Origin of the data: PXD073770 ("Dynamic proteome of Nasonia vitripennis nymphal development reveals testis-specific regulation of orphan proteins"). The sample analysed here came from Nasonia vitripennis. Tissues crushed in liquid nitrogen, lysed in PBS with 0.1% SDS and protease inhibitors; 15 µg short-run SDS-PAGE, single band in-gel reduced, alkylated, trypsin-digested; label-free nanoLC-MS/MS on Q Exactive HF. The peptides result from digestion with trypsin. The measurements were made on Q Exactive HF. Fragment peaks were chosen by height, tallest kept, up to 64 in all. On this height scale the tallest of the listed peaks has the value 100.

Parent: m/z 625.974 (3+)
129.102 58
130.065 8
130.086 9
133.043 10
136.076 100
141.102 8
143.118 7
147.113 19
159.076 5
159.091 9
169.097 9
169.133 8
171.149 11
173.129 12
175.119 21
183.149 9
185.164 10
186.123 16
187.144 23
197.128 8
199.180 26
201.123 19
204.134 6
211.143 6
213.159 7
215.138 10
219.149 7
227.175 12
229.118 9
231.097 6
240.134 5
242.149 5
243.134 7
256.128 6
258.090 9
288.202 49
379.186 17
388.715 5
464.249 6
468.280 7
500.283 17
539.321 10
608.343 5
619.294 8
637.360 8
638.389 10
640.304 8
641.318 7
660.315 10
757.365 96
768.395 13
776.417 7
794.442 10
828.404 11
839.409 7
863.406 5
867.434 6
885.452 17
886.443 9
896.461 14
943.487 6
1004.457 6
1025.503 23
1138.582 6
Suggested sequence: APGTLVVSC[Carbamidomethyl]YAPC[Carbamidomethyl]PDIR
Est. probability: 99%
PTMs: carbamidomethylation on C9 and carbamidomethylation on C13 | Formula: C81H130N22O25S2 | Theoretical neutral mass: 1874.9019 Da | Explained intensity: 56% | Backbone bonds with an ion: 10 of 16 | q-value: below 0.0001 | Taxon: Nasonia vitripennis | Precursor neutral mass: 1874.900 Da | Order not fixed by the main ion series: A1-P2, G3-V6, S8-C9, P14-D15
Peak assignments:
ion	m/z
y1	175.119
y2	288.202
y4	500.283
y5	660.315
y6	757.365
y6++	379.186
y7	828.404
b2	169.097
b6	539.321
b7	638.389
b9	885.452
b9-H2O	867.434
a2	141.102
internal-GT	159.076
internal-LV-CO	185.164
internal-TL-CO	187.144
internal-TL-H2O	197.128
internal-DI-CO	201.123
internal-LV	213.159
internal-TL	215.138
internal-DI	229.118
internal-PGT	256.128
internal-PC[Carbamidomethyl]	258.090
internal-PGTLV	468.280
C(cam) immonium	133.043
Y immonium	136.076